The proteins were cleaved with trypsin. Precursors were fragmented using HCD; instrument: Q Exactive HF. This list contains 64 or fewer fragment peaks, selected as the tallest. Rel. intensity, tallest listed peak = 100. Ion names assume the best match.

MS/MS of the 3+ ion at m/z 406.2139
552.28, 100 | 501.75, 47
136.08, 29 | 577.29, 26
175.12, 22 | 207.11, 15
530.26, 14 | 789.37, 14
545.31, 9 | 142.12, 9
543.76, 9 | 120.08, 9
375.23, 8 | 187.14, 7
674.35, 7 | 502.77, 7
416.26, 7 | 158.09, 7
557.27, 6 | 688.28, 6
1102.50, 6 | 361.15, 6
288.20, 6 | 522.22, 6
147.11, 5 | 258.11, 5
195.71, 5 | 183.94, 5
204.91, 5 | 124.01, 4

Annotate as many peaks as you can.
y1-17: 158.09
y1: 175.12
a2: 187.14
internal EQ: 258.11
y2: 288.20
y3: 416.26
y8^2: 501.75
y9-17^2: 543.76
y4: 545.31
y9^2: 552.28
y5: 674.35
y6: 789.37

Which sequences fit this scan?
LTGRDEEQIR
How sure: 99%

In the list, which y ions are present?
y1, y2, y3, y4, y5, y6, y8 and y9.